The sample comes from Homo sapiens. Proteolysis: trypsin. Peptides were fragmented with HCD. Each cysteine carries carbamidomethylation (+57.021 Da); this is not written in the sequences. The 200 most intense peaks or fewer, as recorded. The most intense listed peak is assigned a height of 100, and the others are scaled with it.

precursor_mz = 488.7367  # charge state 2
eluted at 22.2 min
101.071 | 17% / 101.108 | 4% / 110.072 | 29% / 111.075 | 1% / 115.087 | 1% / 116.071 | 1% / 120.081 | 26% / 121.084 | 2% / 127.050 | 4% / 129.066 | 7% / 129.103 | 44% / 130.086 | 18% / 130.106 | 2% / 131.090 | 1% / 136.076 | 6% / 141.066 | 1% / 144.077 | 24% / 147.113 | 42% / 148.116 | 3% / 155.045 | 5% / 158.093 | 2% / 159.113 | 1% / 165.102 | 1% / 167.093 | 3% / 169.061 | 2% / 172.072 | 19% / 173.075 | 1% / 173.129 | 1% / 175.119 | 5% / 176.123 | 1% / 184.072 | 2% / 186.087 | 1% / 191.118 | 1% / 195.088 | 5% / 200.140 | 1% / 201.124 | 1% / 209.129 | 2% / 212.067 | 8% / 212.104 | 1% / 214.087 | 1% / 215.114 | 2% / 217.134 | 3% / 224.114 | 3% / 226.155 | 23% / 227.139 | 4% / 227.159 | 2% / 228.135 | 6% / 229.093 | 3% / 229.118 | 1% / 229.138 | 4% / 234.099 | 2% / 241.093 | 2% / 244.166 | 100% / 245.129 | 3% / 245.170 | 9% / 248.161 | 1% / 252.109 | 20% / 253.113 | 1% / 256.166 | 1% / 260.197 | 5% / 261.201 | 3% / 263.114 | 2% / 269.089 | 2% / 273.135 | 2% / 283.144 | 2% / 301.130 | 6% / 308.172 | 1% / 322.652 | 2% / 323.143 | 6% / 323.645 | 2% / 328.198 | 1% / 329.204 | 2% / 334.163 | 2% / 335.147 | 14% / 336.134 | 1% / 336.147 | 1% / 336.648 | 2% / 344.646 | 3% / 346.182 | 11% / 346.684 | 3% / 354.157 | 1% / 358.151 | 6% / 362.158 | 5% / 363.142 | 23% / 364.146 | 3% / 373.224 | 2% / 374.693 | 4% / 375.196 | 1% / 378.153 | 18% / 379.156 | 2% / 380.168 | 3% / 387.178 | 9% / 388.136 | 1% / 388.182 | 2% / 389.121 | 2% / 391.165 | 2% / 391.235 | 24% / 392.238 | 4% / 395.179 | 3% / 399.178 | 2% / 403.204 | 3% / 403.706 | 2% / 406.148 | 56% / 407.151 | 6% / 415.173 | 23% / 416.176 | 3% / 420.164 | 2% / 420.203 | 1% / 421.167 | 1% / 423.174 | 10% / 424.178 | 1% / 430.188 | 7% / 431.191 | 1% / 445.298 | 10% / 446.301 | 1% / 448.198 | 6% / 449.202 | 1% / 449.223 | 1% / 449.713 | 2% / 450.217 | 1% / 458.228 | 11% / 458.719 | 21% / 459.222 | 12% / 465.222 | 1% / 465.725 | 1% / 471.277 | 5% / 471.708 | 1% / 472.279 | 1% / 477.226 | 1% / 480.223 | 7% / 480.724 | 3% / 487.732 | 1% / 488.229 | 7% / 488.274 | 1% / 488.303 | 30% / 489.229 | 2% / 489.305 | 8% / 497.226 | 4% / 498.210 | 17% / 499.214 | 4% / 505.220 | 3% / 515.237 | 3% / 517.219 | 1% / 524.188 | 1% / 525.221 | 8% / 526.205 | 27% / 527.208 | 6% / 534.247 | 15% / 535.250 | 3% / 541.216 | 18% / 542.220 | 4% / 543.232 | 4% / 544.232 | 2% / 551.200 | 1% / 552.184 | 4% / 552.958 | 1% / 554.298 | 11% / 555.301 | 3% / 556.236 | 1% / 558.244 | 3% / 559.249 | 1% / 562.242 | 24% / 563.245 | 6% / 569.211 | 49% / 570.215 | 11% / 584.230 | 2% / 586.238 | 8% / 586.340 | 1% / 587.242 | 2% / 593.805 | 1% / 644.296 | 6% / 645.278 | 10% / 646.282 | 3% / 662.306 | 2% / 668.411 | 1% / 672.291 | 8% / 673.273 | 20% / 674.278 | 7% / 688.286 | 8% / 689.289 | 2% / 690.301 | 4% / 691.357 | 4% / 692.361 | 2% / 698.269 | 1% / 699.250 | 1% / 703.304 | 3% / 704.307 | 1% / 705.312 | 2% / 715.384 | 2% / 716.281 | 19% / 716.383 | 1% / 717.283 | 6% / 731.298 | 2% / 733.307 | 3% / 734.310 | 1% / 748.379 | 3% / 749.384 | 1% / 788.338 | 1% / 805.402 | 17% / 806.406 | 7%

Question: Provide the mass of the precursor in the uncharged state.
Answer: A neutral mass of 975.459 Da follows from (m/z − 1.00728) × 2.

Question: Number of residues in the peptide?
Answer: Residues: 8.

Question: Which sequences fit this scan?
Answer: (carb)-QGGHYFPK
ID confidence: high, 99%

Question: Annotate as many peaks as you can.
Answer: {"101.071": "imm. Q", "101.108": "imm. K", "110.072": "imm. H", "111.075": "imm. H isotope", "120.081": "imm. F", "121.084": "imm. F isotope", "129.103": "y1-H2O", "130.086": "y1-NH3", "130.106": "y1-H2O isotope", "131.090": "y1-NH3 isotope", "136.076": "imm. Y", "144.077": "a1", "147.113": "y1", "148.116": "y1 isotope", "167.093": "int(GH-CO)", "172.072": "b1", "173.075": "b1 isotope", "195.088": "int(GH)", "212.067": "b2-NH3", "217.134": "int(FP-CO)", "226.155": "y2-H2O", "227.139": "y2-NH3", "227.159": "y2-H2O isotope", "229.093": "b2", "244.166": "y2", "245.129": "int(FP)", "245.170": "y2 isotope", "252.109": "int(GGH)", "253.113": "int(GGH) isotope", "269.089": "b3-NH3", "273.135": "int(HY-CO)", "301.130": "int(HY)", "346.182": "y5 2+", "346.684": "y5 2+ isotope", "358.151": "b6-H2O 2+", "373.224": "y3-H2O", "374.693": "y6 2+", "375.196": "y6 2+ isotope", "391.235": "y3", "392.238": "y3 isotope", "395.179": "a4", "403.204": "y7 2+", "403.706": "y7 2+ isotope", "406.148": "b4-NH3", "407.151": "b4-NH3 isotope", "415.173": "int(GGHY)", "416.176": "int(GGHY) isotope", "423.174": "b4", "424.178": "b4 isotope", "448.198": "int(HYF)", "449.202": "int(HYF) isotope", "480.223": "precursor-NH3 2+", "480.724": "precursor-NH3 2+ isotope", "505.220": "int(GHYF)", "554.298": "y4", "555.301": "y4 isotope", "558.244": "a5", "559.249": "a5 isotope", "569.211": "b5-NH3", "570.215": "b5-NH3 isotope", "586.238": "b5", "587.242": "b5 isotope", "691.357": "y5", "692.361": "y5 isotope", "705.312": "a6", "716.281": "b6-NH3", "717.283": "b6-NH3 isotope", "733.307": "b6", "734.310": "b6 isotope", "748.379": "y6", "749.384": "y6 isotope", "805.402": "y7", "806.406": "y7 isotope"}

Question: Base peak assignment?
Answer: That's y2 at m/z 244.166, in other words the last 2 residues (PK), charge 1+.

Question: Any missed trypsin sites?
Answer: The peptide contains none.

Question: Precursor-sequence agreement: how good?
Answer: The m/z should be 488.7354 in theory, so the error is +2.6 ppm.

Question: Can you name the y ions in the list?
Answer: y1, y2, y3, y4, y5, y6 and y7.